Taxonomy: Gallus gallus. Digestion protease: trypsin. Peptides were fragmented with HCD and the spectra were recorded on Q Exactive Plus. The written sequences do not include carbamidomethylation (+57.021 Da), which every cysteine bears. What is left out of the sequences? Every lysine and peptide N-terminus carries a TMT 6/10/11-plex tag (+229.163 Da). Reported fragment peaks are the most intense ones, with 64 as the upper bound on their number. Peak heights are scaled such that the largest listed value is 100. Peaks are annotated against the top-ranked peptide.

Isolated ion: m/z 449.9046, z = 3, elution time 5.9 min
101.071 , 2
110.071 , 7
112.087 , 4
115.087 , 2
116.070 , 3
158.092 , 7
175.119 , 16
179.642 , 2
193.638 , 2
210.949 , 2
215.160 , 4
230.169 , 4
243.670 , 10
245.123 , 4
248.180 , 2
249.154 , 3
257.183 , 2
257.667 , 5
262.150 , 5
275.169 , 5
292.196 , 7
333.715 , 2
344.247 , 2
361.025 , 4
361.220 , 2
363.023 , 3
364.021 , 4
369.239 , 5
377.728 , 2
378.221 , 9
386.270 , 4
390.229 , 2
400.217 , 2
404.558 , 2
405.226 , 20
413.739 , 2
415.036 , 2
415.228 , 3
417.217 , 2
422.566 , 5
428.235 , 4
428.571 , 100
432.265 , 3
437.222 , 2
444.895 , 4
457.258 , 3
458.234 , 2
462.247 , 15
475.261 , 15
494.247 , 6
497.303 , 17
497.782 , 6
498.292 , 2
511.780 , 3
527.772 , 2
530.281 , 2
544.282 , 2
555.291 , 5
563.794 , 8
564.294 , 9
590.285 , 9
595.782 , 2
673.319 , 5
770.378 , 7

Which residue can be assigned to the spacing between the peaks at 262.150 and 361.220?
Spacing 99.070 -> valine (V), residue mass 99.068.

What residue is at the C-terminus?
Arginine, R.

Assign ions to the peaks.
428.571 -> precursor-CH4SO+++, 497.303 -> b2-NH3, 175.119 -> y1, 475.261 -> y4, 590.285 -> y5, 158.092 -> y1-NH3, 770.378 -> y7-CH4SO, 494.247 -> b6++, 257.667 -> b2++, 262.150 -> y2, 673.319 -> y6-CH4SO, 245.123 -> y2-NH3, 112.087 -> imm(R-NH3), 230.169 -> cleaved tag, 386.270 -> b1, 249.154 -> b2-NH3++, 193.638 -> b1++, 101.071 -> imm(Q), 437.222 -> b5++, 458.234 -> y4-NH3, 361.220 -> y3

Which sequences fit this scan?
RQPM[Oxidation]DNVSR
Match probability: 0.99